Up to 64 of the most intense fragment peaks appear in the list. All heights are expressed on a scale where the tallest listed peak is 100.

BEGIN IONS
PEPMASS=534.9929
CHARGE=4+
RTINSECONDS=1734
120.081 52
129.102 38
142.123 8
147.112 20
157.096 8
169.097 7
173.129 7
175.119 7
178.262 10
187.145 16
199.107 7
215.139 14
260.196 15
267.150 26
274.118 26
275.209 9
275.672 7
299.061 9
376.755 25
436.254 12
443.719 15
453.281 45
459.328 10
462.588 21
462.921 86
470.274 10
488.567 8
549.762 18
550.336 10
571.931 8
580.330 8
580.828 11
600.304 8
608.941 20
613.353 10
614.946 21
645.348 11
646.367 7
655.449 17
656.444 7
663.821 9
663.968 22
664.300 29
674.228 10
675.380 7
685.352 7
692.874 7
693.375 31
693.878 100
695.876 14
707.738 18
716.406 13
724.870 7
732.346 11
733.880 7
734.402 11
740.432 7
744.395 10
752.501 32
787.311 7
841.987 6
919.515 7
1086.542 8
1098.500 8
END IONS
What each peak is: y1 = 147.11, y4 = 600.30, y7++ = 443.72, y9 = 1098.50, y9++ = 549.76, y11++ = 663.82, y12++ = 732.35, y12+++ = 488.57, y14+++ = 571.93, y15+++ = 614.95, y16+++ = 663.97, b16+++ = 664.30, y1-H2O = 129.10, a2 = 267.15, imm(F) = 120.08
Possible sequences:
- FFESYHEVPDGTQC[+57.0215]HRK - almost certain
Elemental formula: C94H133N27O29S
Calculated monoisotopic mass: 2135.9483 Da
Explained intensity: 28%
From protein: NADH dehydrogenase [ubiquinone] 1 alpha subcomplex subunit 11 (Ndufa11, Q9D8B4)
Residues: 5-21
Protein's organism: Mus musculus
Residues the ladder does not order: S4-Y5, E7-V8, P9-D10, G11-Q13, C14-R16

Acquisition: The sample under study is from Mus musculus. Experimental condition: material: kidney; time: adult; extract: 80S ribosome (monosome) proteins. Digestion enzyme: trypsin. Tandem mass spectra were obtained on Orbitrap Fusion Lumos by means of HCD fragmentation.